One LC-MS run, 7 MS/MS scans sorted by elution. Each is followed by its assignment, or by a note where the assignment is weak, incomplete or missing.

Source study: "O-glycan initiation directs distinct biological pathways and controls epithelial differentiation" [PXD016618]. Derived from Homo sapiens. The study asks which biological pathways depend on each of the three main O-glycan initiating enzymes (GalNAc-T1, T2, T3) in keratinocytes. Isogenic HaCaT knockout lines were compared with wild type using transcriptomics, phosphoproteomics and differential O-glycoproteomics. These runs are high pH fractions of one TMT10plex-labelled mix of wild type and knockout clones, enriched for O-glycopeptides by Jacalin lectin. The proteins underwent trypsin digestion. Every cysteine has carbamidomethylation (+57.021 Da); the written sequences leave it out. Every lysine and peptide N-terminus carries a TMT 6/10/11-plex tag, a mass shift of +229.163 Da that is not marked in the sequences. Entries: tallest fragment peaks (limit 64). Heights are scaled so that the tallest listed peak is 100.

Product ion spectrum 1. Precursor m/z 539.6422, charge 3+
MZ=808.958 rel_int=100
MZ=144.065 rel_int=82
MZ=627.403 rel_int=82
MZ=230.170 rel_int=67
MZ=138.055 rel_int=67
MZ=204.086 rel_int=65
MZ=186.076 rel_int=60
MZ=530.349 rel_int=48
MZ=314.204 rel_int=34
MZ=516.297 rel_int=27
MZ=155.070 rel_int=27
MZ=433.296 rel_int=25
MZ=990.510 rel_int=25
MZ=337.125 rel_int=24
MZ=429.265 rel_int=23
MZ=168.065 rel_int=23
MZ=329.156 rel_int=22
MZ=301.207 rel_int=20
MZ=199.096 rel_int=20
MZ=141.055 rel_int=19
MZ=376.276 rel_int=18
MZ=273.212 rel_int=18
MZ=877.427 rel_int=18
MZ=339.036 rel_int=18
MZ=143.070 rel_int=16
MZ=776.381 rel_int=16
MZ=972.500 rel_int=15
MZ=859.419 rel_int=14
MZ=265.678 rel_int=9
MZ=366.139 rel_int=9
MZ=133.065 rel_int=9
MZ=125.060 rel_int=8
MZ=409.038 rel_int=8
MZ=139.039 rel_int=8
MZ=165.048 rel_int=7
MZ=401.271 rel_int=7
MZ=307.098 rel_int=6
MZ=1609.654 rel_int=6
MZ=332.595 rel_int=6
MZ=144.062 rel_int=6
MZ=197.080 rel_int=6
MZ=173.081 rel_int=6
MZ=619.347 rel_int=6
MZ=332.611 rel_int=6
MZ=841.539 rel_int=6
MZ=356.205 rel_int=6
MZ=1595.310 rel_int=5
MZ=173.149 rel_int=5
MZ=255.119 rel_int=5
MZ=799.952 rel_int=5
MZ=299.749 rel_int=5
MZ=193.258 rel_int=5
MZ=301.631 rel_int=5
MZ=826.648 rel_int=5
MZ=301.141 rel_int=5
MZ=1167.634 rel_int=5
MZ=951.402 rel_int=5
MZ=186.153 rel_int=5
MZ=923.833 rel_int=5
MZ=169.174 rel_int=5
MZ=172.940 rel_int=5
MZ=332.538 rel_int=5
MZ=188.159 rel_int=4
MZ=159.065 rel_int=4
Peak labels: 808.958 is parent++; 627.403 is y4; 230.170 is intact tag; 530.349 is y3; 314.204 is y4++; 516.297 is b3; 433.296 is y2; 990.510 is b7; 429.265 is b2; 301.207 is b1; 376.276 is y1; 273.212 is a1; 877.427 is b6; 776.381 is b5; 972.500 is b7-H2O; 859.419 is b6-H2O; 265.678 is y3++; 401.271 is a2; 841.539 is y6
ID: AQSMETLPPGK [99%]

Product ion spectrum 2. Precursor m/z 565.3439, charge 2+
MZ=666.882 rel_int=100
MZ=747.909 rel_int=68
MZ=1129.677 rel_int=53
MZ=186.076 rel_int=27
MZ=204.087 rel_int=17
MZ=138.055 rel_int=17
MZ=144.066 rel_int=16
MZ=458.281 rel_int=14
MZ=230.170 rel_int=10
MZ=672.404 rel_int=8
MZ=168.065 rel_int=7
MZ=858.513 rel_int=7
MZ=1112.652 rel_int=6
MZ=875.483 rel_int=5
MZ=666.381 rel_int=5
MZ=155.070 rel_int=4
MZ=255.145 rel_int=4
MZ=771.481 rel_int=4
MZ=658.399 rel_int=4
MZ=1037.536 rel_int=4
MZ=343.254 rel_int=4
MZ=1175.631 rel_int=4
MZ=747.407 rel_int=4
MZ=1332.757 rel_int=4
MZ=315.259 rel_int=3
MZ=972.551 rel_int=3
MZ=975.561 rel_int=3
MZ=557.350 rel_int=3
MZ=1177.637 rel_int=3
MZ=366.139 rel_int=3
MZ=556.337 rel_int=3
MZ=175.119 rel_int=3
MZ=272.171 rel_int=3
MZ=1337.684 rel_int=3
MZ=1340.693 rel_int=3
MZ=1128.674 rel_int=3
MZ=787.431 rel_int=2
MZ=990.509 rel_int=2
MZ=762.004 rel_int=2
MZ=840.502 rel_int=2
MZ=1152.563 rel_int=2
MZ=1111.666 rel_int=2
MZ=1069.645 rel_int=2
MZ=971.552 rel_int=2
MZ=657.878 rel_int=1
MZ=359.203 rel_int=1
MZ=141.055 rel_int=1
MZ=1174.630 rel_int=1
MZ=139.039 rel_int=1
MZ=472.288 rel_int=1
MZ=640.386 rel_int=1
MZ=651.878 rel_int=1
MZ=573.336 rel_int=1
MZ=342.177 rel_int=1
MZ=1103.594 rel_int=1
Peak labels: 1129.677 is parent; 458.281 is b2; 230.170 is intact tag; 672.404 is y6; 858.513 is b6; 255.145 is y2-NH3; 771.481 is b5; 658.399 is b4; 343.254 is b1; 315.259 is a1; 557.350 is b3; 556.337 is parent-H2O++; 175.119 is y1; 272.171 is y2; 787.431 is y7; 840.502 is b6-H2O; 359.203 is y3; 472.288 is y4; 640.386 is b4-H2O; 573.336 is y5; 342.177 is y3-NH3
ID: IDVTLSPR [99%]

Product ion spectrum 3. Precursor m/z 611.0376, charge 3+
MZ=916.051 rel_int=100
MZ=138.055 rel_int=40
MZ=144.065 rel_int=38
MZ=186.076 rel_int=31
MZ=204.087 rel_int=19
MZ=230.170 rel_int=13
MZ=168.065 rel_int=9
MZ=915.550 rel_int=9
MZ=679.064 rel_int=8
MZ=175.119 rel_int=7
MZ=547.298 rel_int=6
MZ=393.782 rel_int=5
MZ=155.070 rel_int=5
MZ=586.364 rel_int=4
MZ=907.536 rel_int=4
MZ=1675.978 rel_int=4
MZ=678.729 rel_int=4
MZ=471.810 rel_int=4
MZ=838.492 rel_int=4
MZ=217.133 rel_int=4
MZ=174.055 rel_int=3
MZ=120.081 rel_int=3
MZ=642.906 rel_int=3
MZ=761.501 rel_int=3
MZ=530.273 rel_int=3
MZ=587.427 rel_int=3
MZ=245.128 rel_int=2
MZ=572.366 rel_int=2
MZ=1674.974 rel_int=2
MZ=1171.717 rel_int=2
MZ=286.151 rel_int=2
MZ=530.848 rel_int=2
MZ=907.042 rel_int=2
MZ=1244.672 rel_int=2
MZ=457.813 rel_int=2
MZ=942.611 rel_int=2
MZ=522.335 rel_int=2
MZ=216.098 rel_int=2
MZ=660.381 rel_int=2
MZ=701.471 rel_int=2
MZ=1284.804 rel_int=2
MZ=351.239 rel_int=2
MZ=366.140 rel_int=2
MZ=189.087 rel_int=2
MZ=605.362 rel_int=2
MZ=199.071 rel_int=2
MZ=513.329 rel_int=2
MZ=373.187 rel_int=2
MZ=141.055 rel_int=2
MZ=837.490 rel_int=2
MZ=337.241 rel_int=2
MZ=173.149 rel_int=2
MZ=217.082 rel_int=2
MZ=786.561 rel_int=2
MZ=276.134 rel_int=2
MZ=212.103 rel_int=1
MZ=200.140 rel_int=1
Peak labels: 916.051 is parent++; 230.170 is intact tag; 175.119 is y1; 547.298 is y4; 586.364 is b7++; 471.810 is b5++; 120.081 is imm. F; 642.906 is b8++; 530.273 is y4-NH3; 587.427 is b1; 1171.717 is b7; 286.151 is y2-NH3; 1244.672 is y11; 942.611 is b5; 522.335 is b6++; 660.381 is y5; 701.471 is b3; 1284.804 is b8; 351.239 is b3++; 605.362 is parent-NH3+++; 513.329 is b6-H2O++
ID: KGGIQTQLPFQR [90%]

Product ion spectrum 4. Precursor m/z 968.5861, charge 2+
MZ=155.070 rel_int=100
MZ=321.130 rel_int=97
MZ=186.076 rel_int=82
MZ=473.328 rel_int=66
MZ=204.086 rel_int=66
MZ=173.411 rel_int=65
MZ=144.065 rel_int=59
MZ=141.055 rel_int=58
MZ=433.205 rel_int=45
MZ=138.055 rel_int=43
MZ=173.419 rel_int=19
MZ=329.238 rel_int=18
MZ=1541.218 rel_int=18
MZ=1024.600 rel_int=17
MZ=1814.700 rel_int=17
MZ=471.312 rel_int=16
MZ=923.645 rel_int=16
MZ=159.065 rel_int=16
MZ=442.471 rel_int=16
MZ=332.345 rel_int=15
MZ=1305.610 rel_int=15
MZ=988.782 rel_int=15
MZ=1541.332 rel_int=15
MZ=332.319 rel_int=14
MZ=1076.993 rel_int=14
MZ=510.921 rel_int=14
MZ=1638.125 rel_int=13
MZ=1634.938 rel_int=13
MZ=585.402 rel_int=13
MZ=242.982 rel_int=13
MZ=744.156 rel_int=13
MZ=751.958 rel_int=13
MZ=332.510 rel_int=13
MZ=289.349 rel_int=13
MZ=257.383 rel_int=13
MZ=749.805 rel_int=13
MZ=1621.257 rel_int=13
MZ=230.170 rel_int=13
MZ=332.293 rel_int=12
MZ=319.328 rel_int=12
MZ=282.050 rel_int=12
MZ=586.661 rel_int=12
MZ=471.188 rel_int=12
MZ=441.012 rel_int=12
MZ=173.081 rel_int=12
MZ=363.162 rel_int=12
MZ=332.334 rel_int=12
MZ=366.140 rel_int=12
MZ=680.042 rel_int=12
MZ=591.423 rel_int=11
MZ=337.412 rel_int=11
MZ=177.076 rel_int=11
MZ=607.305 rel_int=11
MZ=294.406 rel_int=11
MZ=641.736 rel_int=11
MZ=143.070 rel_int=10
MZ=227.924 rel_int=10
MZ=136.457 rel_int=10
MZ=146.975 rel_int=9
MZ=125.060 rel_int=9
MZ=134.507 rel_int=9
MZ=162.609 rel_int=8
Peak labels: 473.328 is y2; 329.238 is b1; 1024.600 is y9; 471.312 is b3; 230.170 is intact tag
ID: VAALQTVGPTAGPAPK [90%]

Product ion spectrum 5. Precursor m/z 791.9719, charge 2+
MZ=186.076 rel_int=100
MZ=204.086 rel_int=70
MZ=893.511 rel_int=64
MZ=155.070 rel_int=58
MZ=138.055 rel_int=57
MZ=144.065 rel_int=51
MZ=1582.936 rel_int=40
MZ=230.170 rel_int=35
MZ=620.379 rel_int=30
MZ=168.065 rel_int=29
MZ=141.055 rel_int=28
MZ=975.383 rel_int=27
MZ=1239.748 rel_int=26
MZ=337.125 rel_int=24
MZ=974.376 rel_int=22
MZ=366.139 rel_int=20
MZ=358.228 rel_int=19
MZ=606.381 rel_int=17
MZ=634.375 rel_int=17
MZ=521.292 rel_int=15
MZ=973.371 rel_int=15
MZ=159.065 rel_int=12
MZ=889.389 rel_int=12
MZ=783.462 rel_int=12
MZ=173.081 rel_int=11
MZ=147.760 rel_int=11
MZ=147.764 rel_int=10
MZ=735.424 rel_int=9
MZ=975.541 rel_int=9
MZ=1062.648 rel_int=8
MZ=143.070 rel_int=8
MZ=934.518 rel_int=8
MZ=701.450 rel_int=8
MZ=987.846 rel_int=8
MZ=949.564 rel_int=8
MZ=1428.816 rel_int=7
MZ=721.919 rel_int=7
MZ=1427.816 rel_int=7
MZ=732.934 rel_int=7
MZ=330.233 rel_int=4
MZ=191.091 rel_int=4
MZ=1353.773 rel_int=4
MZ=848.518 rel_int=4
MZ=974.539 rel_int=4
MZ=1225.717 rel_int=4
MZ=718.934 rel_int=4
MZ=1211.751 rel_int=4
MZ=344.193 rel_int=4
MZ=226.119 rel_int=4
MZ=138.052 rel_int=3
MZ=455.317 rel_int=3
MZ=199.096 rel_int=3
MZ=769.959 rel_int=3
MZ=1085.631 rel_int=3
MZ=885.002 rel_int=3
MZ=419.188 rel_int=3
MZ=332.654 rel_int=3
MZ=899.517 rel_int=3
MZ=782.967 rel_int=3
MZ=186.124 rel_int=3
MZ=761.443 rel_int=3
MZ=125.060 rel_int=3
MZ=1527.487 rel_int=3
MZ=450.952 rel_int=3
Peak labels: 1582.936 is parent; 230.170 is intact tag; 358.228 is b2; 606.381 is a4; 634.375 is b4; 521.292 is b3; 783.462 is parent-NH3++; 1062.648 is y7; 949.564 is y6; 330.233 is a2; 1225.717 is y8; 782.967 is parent-H2O++
ID: GAYLLM(+15.99)ELAK [75%]

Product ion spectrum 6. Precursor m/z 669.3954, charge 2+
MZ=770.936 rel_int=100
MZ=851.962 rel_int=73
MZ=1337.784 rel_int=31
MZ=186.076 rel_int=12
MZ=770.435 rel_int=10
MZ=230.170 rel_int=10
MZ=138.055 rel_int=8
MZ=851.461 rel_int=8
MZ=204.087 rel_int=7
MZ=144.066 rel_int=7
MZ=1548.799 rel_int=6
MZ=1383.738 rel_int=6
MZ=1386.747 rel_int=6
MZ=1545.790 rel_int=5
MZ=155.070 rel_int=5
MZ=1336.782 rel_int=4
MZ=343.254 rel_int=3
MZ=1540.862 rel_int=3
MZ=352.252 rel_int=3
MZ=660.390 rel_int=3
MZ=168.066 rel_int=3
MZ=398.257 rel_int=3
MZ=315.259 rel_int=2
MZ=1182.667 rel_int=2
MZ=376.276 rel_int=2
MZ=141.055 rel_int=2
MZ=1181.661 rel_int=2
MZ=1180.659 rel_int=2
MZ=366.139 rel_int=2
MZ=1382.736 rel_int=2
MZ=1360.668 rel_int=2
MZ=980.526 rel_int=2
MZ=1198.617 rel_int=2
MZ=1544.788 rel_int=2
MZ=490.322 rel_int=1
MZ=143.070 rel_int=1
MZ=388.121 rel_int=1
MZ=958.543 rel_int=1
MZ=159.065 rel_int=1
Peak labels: 1337.784 is parent; 230.170 is intact tag; 343.254 is b1; 660.390 is parent-H2O++; 315.259 is a1; 376.276 is y1; 490.322 is y2
ID: ISPASYNK [90%]

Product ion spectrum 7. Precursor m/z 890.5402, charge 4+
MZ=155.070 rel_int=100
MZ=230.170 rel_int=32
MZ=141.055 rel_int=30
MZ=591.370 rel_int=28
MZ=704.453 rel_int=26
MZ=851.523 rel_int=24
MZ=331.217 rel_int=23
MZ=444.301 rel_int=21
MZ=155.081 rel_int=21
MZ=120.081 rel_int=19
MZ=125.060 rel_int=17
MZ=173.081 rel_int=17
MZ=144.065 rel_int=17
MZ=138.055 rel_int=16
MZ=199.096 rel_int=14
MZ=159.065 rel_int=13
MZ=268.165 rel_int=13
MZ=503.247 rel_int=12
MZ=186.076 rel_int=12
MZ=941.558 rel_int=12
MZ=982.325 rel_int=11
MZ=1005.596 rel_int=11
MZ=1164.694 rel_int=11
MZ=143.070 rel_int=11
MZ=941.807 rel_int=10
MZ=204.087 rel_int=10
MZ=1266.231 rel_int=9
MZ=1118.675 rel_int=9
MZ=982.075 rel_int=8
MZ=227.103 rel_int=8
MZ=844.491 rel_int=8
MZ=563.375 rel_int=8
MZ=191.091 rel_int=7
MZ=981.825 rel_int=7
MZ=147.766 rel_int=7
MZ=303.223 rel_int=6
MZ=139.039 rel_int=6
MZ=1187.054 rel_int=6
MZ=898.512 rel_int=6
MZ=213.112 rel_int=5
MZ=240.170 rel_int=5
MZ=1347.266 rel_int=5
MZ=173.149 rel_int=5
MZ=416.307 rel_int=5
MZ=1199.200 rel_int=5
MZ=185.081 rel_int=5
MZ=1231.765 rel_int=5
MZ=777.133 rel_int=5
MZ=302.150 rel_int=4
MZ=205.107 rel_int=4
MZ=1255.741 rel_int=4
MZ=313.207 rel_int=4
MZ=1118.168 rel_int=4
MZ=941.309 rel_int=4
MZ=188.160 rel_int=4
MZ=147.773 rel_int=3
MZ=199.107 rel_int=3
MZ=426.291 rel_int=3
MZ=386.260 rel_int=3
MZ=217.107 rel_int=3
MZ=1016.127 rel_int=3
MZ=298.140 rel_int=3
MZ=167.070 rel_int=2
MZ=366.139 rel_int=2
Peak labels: 230.170 is intact tag; 591.370 is b3; 704.453 is b4; 851.523 is b5; 331.217 is b1; 444.301 is b2; 120.081 is imm. F; 268.165 is int PGL; 1005.596 is b7; 1164.694 is y18++; 1118.675 is b8; 563.375 is a3; 303.223 is a1; 1187.054 is parent+++; 416.307 is a2; 1231.765 is b9; 302.150 is int FPG; 426.291 is b2-H2O; 1016.127 is y15++; 298.140 is int PEA
ID: TLFIFPGLLPEAPSKPGLPKPQATVPR [90%]